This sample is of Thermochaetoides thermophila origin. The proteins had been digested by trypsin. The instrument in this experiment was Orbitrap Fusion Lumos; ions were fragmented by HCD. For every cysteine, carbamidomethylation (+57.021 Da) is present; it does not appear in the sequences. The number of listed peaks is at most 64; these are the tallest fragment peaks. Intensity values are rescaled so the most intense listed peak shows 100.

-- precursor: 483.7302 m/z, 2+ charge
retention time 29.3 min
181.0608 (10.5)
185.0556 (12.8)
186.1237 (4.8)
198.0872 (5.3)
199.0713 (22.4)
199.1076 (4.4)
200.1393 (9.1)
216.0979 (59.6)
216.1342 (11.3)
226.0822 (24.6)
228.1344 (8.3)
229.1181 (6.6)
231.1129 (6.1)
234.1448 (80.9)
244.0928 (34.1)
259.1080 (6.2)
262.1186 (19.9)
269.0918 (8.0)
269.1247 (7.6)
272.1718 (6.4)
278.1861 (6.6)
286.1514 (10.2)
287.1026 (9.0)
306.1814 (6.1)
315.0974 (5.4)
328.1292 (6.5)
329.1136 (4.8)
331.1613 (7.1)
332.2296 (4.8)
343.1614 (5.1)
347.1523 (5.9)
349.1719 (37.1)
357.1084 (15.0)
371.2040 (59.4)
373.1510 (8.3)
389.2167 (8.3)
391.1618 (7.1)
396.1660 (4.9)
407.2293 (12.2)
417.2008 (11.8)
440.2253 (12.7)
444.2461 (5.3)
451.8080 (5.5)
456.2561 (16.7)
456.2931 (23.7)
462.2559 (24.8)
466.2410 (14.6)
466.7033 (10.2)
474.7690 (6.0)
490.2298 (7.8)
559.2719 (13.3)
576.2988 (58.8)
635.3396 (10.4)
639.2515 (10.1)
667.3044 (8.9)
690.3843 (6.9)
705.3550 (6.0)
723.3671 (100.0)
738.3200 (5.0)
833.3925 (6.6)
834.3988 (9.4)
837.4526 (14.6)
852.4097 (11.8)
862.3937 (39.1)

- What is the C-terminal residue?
  The residue is lysine (K).

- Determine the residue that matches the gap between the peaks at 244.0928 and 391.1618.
  A difference of 147.0690 is observed; it matches phenylalanine (F), residue mass 147.0684.

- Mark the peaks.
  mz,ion
234.1448,y2 +SK
349.1719,y3 +D
462.2559,y4 +L
576.2988,y5 +N
723.3671,y6 +F
852.4097,y7 +E
244.0928,b2 +NE
391.1618,b3 +F
216.1342,y2-H2O
331.1613,y3-H2O
444.2461,y4-H2O
559.2719,y5-NH3
705.3550,y6-H2O
834.3988,y7-H2O
226.0822,b2-H2O
373.1510,b3-H2O
216.0979,a2
200.1393,internal NL-CO
228.1344,internal NL
229.1181,internal LD
262.1186,internal FN
343.1614,internal NLD
490.2298,internal FNLD

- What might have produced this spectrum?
  NEFNLDSK, near certain

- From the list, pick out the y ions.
  y2, y3, y4, y5, y6 and y7.